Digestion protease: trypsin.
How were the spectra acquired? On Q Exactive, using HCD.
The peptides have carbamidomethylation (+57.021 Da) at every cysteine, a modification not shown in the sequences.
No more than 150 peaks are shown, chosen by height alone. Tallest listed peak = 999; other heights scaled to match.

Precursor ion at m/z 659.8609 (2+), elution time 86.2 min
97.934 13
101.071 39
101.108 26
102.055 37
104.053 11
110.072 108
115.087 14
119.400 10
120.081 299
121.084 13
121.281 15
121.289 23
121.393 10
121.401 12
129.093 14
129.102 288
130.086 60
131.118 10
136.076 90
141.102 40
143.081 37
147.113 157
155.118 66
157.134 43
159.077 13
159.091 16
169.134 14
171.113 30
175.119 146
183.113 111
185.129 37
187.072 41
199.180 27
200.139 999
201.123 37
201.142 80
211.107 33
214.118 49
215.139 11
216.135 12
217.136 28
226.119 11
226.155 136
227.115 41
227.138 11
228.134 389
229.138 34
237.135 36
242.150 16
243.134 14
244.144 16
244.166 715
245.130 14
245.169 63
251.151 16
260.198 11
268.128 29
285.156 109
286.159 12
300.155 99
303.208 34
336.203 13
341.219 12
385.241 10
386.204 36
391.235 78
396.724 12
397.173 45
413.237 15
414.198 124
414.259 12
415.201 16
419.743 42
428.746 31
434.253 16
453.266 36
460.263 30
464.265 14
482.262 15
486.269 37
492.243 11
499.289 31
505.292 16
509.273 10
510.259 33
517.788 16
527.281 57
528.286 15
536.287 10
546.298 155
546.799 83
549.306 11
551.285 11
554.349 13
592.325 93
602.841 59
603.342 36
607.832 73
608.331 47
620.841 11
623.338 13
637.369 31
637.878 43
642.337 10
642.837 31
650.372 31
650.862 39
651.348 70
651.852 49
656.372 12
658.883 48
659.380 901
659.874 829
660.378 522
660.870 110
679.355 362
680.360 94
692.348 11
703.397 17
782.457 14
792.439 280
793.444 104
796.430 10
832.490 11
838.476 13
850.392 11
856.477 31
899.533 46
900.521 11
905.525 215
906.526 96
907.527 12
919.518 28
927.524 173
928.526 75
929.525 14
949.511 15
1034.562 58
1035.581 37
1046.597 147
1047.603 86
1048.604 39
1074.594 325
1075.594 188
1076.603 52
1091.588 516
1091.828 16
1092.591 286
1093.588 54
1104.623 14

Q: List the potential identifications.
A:
* NIGELISSAMKR (confidence 99%)

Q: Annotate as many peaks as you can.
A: 175.119 (y1) | 434.253 (y3) | 505.292 (y4) | 592.325 (y5) | 679.355 (y6) | 792.439 (y7) | 396.724 (y7++) | 905.525 (y8) | 453.266 (y8++) | 1034.562 (y9) | 517.788 (y9++) | 1091.588 (y10) | 546.298 (y10++) | 602.841 (y11++) | 228.134 (b2) | 285.156 (b3) | 414.198 (b4) | 527.281 (b5) | 211.107 (b2-NH3) | 268.128 (b3-NH3) | 397.173 (b4-NH3) | 509.273 (b5-H2O) | 510.259 (b5-NH3) | 623.338 (b6-NH3) | 796.430 (b8-H2O) | 200.139 (a2) | 386.204 (a4) | 499.289 (a5) | 650.862 (parent-H2O++) | 651.348 (parent-NH3++) | 159.077 (int(SA)) | 171.113 (int(IG)) | 183.113 (int(IS-H2O)) | 187.072 (int(GE)) | 201.123 (int(IS)) | 215.139 (int(EL-CO)) | 243.134 (int(EL)) | 300.155 (int(IGE)) | 413.237 (int(IGEL)) | 101.108 (immonium K) | 102.055 (immonium E) | 104.053 (immonium M) | 201.142 (a2 13C) | 229.138 (b2 13C) | 286.159 (b3 13C) | 415.201 (b4 13C) | 528.286 (b5 13C) | 546.799 (y10++ 13C) | 603.342 (y11++ 13C) | 651.852 (parent-NH3++ 13C) | 680.360 (y6 13C) | 793.444 (y7 13C) | 906.526 (y8 13C) | 907.527 (y8 13C2) | 1092.591 (y10 13C) | 1093.588 (y10 13C2)

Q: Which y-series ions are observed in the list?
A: y1, y3, y4, y5, y6, y7, y8, y9, y10 and y11.

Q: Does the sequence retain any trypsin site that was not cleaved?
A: Missed cleavages: 1; C-terminal to K11.

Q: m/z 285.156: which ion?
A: The ion observed at m/z 285.156 is b3. It represents the first 3 residues (NIG), charge 1+.

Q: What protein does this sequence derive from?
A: Heat shock protein 60 (NEMVEDRAFT_v1g178049, A7RHS7), residues 191 to 202.